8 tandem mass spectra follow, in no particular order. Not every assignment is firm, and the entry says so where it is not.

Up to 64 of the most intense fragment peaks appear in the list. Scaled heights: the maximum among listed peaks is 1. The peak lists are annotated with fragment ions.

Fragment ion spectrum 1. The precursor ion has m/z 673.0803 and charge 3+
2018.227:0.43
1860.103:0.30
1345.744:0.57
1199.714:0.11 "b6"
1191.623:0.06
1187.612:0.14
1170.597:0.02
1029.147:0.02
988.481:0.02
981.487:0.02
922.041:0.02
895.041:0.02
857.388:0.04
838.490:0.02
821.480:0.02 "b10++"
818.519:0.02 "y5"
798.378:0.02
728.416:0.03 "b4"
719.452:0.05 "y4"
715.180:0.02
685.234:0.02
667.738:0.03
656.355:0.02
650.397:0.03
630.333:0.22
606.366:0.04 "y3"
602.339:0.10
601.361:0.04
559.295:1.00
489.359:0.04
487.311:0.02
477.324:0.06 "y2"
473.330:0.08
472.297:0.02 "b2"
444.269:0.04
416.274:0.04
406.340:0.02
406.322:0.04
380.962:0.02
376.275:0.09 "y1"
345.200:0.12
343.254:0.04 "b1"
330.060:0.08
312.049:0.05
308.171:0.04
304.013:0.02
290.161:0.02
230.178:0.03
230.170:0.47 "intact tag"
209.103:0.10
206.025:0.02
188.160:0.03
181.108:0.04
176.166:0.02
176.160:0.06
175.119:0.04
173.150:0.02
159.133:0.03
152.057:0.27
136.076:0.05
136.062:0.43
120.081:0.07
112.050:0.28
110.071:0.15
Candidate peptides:
* [TMT6plex]-LEQQNK[TMT6plex]VLETK[TMT6plex]: 90%
Share of listed intensity explained: 15%; Backbone bonds with an ion: 8 of 10; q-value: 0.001; Measured neutral mass: 2016.219 Da

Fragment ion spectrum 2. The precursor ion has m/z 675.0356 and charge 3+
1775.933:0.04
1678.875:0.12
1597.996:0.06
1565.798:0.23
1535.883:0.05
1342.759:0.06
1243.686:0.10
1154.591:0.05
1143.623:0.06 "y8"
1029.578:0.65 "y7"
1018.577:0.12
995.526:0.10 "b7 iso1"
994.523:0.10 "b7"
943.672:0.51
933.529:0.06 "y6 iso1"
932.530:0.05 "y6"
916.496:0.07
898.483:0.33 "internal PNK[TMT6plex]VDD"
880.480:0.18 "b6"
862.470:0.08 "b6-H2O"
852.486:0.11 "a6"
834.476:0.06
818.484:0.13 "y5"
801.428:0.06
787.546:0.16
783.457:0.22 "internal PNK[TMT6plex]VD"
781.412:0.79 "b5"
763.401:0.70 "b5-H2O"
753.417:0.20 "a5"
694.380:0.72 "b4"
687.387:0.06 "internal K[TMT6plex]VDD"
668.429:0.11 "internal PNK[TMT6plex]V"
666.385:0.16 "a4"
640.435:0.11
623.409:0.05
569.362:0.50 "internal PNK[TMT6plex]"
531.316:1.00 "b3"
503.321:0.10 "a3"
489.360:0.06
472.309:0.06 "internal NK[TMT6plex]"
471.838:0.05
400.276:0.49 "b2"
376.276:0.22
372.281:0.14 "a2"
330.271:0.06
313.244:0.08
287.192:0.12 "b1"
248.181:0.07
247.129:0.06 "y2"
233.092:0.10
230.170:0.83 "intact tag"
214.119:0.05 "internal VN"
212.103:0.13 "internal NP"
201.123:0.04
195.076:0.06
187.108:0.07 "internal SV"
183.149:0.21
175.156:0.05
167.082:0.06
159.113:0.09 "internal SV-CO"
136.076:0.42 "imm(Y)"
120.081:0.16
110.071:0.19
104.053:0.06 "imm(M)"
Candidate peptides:
* [TMT6plex]-GLMYSVNPNK[TMT6plex]VDDL: 99%
Share of listed intensity explained: 73%; Backbone bonds with an ion: 10 of 13; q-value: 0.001; Protein: Gastrokine-1 (GKN1, Q9NS71); Protein's organism: Homo sapiens; Measured neutral mass: 2022.085 Da

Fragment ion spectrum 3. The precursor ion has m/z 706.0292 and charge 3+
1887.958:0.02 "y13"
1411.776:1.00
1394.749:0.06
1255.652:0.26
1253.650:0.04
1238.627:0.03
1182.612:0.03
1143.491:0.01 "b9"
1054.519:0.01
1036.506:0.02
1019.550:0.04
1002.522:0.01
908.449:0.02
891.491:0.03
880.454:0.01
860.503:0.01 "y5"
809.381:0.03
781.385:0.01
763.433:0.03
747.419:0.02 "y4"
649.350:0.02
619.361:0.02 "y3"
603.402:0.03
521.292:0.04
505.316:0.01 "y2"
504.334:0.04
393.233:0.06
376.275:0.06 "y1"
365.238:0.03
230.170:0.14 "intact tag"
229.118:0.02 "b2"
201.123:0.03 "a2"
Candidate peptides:
* VEEEEERNQILQNEK[TMT6plex]: 90%
Share of listed intensity explained: 16%; Backbone bonds with an ion: 7 of 14; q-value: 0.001; Protein: Myosin-10 (MYH10, P35580); Protein's organism: Homo sapiens; Measured neutral mass: 2115.066 Da

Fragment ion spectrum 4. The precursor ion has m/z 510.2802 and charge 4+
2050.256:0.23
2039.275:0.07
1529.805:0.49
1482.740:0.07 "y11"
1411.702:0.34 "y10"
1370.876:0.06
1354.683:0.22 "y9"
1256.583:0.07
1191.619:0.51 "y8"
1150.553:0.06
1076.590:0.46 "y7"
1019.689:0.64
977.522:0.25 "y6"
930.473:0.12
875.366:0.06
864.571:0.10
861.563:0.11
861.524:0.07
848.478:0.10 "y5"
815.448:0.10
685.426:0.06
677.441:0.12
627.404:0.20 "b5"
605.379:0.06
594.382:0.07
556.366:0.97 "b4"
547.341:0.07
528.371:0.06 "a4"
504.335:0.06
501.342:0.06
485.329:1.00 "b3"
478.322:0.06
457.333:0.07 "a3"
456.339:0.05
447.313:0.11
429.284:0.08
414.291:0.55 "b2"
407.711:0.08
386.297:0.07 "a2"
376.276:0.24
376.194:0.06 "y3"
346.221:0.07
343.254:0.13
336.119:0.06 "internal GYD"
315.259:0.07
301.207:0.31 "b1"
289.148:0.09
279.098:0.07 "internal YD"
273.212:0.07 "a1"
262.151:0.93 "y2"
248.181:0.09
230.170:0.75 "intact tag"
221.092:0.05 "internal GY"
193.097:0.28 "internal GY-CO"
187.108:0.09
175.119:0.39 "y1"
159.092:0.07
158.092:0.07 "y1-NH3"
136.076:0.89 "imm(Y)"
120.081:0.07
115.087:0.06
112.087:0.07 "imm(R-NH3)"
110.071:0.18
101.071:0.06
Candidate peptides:
* [TMT6plex]-ALAAAGYDVEK[TMT6plex]N[Deamidated]NSR: 55%
* [TMT6plex]-ALAAAGYDVEK[TMT6plex]NN[Deamidated]SR: 40%
The site of the modification is ambiguous.
Measured neutral mass: 2037.092 Da

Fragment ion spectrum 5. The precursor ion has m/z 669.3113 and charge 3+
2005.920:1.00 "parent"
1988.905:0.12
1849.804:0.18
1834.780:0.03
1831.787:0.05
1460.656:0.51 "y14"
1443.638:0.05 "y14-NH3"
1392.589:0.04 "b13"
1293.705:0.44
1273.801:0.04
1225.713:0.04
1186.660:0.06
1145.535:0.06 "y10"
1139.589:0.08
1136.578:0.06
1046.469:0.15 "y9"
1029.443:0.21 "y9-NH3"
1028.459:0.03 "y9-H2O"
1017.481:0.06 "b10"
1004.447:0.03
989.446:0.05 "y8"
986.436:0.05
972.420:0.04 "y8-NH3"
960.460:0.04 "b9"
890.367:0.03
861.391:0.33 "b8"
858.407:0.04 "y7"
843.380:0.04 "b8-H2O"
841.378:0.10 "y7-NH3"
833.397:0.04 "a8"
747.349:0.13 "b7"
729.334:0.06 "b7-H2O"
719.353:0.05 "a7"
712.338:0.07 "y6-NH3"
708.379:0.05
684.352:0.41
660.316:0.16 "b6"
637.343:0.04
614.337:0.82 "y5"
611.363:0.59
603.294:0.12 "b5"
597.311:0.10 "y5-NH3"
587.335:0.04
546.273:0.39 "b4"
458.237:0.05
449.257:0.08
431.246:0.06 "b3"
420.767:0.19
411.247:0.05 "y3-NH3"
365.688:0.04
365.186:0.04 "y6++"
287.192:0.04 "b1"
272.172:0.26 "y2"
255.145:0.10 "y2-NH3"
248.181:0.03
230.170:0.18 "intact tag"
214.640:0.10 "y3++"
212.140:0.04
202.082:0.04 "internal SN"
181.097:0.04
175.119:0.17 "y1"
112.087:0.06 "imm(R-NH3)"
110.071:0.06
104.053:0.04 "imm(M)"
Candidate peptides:
* [TMT6plex]-GGSN[Deamidated]GGSNVGMEDGERPR: 99%
Share of listed intensity explained: 67%; Backbone bonds with an ion: 15 of 17; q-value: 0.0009; Protein: Protein PRRC2A (PRRC2A, P48634); Protein's organism: Homo sapiens; Measured neutral mass: 2004.912 Da

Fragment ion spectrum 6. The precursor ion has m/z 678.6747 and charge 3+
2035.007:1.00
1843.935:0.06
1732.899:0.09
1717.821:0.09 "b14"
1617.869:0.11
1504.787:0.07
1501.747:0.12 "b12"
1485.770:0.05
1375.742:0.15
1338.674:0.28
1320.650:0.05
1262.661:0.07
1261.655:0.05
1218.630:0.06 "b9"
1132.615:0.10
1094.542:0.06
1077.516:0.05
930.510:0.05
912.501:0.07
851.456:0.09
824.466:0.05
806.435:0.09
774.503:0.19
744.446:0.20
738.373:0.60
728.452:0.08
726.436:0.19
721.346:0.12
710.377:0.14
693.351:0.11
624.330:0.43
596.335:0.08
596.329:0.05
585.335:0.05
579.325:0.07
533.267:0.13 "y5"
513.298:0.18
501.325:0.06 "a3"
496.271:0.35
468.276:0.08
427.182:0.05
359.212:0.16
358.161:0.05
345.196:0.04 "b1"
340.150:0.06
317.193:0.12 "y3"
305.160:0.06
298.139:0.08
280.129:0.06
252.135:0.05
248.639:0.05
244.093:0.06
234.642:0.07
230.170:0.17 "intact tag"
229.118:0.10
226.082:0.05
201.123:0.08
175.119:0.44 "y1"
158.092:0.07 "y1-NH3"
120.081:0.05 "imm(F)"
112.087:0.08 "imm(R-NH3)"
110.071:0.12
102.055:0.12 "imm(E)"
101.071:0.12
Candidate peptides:
* [TMT6plex]-DLAGEEAFRAPN[Deamidated]TDAAR: 45%
Measured neutral mass: 2033.002 Da

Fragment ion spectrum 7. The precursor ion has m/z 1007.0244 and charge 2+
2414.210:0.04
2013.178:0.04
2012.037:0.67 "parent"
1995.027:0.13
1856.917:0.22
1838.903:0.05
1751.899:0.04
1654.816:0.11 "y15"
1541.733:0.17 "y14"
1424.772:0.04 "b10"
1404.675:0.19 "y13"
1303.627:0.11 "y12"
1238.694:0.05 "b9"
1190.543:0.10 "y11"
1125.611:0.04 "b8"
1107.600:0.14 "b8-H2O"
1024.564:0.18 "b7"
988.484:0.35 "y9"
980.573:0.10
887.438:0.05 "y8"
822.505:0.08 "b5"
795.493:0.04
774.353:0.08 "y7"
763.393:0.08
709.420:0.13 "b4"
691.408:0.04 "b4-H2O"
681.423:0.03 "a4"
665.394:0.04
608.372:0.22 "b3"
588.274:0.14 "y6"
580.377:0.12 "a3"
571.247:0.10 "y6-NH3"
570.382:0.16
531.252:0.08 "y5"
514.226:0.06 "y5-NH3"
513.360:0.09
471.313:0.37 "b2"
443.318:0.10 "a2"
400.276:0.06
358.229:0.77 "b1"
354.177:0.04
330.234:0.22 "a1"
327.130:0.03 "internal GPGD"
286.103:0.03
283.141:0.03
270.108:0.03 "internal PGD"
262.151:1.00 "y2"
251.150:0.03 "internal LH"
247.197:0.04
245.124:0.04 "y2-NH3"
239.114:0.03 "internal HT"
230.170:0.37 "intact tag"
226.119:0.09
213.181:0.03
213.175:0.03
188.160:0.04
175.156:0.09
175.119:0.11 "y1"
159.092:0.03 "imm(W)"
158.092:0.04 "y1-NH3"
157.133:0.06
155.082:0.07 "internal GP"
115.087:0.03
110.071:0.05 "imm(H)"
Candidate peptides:
* [TMT6plex]-QLHTLSDTLWGPGDSR via the M+1 peak: 99%
Share of listed intensity explained: 81%; Backbone bonds with an ion: 12 of 15; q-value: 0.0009; Protein: Carbonic anhydrase 9 (CA9, Q16790); Protein's organism: Homo sapiens; Measured neutral mass: 2012.034 Da (M+1 peak)

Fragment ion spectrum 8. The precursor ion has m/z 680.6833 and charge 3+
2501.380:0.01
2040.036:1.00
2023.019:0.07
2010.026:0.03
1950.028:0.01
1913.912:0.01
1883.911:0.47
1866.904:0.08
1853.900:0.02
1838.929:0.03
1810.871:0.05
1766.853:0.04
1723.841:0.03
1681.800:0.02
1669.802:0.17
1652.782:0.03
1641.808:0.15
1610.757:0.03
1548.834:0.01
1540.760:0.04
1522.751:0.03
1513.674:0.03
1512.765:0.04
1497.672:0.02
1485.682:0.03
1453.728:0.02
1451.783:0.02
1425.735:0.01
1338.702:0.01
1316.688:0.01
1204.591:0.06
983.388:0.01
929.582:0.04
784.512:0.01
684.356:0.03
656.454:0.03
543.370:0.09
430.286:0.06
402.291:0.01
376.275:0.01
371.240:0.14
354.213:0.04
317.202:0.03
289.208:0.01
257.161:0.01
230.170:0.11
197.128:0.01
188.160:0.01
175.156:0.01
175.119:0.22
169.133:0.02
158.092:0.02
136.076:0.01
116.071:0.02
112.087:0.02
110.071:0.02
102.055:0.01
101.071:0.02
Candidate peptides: no confident match
Measured neutral mass: 2039.028 Da

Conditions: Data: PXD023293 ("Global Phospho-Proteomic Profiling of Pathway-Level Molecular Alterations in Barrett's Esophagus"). The sample was sourced from Homo sapiens. Cleaved with trypsin. The spectra were recorded on Q Exactive HF-X. Peaks come from MaxQuant's processed lists, in which most multiply charged fragments are given as 1+.